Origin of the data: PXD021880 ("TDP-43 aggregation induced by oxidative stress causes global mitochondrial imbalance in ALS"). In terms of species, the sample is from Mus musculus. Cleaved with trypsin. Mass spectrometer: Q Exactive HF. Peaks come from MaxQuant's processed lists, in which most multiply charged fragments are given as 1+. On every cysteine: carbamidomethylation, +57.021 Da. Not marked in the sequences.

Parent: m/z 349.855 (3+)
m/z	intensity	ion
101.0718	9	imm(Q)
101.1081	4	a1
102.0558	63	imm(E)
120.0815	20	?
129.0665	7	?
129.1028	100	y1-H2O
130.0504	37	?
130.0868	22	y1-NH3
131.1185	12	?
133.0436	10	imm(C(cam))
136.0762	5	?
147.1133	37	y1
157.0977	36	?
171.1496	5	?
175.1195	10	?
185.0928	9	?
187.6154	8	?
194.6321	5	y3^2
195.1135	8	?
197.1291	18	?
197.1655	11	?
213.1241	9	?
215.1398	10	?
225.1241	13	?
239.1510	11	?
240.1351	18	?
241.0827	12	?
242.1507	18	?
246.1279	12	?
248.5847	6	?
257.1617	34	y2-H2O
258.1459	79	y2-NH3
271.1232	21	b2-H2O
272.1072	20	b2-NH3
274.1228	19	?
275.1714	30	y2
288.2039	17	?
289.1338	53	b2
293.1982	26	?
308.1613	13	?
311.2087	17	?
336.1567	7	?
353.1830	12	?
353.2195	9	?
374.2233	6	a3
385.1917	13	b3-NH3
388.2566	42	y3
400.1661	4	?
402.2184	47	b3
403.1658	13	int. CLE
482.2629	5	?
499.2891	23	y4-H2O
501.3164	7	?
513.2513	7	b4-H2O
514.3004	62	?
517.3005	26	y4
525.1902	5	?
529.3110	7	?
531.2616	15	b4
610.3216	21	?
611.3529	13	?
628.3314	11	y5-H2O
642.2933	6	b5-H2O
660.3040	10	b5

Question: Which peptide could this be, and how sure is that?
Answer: KCLEELQK (prob. 0.99)

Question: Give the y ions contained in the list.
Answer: y1, y2, y3 and y4.